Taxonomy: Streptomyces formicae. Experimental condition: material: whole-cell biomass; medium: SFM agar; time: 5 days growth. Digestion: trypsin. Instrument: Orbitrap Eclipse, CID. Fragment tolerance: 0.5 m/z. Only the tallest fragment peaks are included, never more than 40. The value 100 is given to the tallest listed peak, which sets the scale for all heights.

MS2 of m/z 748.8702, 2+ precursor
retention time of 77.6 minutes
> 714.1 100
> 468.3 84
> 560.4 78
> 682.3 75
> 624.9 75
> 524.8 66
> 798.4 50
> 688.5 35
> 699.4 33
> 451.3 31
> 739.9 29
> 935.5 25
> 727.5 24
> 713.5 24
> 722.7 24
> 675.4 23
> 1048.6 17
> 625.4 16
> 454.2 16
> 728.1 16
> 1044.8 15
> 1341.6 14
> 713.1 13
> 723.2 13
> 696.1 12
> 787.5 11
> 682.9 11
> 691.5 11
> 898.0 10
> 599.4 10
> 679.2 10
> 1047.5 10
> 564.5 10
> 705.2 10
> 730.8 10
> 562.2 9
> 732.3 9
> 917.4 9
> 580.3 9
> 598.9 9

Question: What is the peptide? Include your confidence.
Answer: [TMTpro]-QFFAHLAEDD (99%)

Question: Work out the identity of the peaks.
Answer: 468.3 -> b5^2, 524.8 -> b6^2, 560.4 -> b7^2, 562.2 -> y5, 580.3 -> b2, 624.9 -> b8^2, 682.3 -> b9^2, 699.4 -> y6, 727.5 -> b3, 739.9 -> parent-18^2, 798.4 -> b4, 917.4 -> y8, 935.5 -> b5, 1048.6 -> b6

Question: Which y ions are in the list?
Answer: y5, y6 and y8.

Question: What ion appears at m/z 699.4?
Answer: The peak at m/z 699.4 belongs to y6, i.e. the last 6 residues (HLAEDD), charge 1+.

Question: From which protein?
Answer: O-methyltransferase (KY5_6672c, A0A291QIR9), residues 137 to 146.

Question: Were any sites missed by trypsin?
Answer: None present.